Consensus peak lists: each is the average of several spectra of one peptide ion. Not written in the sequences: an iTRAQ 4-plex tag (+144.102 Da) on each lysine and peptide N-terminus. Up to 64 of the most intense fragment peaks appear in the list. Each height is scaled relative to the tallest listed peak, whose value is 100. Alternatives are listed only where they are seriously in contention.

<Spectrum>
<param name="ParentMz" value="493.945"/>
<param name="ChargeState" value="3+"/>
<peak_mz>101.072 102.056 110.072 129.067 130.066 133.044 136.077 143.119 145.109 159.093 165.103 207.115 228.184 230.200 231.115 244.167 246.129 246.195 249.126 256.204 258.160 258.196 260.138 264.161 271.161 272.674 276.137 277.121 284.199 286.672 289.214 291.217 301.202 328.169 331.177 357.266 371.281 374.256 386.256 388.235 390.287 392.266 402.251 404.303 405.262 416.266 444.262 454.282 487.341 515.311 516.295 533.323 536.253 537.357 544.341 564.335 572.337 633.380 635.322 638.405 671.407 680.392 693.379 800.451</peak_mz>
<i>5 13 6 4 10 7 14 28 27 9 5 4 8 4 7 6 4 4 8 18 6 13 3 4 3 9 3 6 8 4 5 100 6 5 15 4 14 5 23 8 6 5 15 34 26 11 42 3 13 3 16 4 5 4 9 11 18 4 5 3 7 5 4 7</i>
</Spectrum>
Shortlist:
#1 LQWVEFQNK | very high
Formula: C64[13C]6H106N16[15N]2O17 | Order taken from the database: none
Matched peaks:
291.217: y1
405.262: y2
533.323: y3
680.392: y4
258.196: b1
386.256: b2
572.337: b3
671.407: b4
800.451: b5
388.235: y2-NH3
515.311: y3-H2O
516.295: y3-NH3
230.200: a1
544.341: a3
101.072: Imm-Q
102.056: Imm-E
159.093: Imm-W
145.109: intact tag

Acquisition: Derived from Plasmodium falciparum. The technique used to fragment the peptides was HCD.